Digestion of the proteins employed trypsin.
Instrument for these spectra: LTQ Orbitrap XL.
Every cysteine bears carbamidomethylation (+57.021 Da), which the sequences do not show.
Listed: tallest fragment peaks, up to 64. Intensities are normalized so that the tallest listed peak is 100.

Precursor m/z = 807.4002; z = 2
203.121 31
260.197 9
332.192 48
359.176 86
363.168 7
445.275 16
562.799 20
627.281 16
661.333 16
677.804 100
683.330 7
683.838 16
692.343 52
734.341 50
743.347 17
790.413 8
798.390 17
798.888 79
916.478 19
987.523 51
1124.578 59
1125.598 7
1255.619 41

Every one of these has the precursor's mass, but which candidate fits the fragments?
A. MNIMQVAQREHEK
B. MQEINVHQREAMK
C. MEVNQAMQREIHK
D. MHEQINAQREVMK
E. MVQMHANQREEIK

E

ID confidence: very high, 99%
Peak annotations: [(203.121, "a2+"), (260.197, "y2+"), (359.176, "b3+"), (562.799, "y9++"), (627.281, "b5+"), (677.804, "b11++"), (683.330, "y11-H2O++"), (683.838, "y11-NH3++"), (692.343, "y11++"), (734.341, "b12++"), (798.390, "parent-H2O++"), (798.888, "parent-NH3++"), (916.478, "y7+"), (987.523, "y8+"), (1124.578, "y9+"), (1255.619, "y10+")]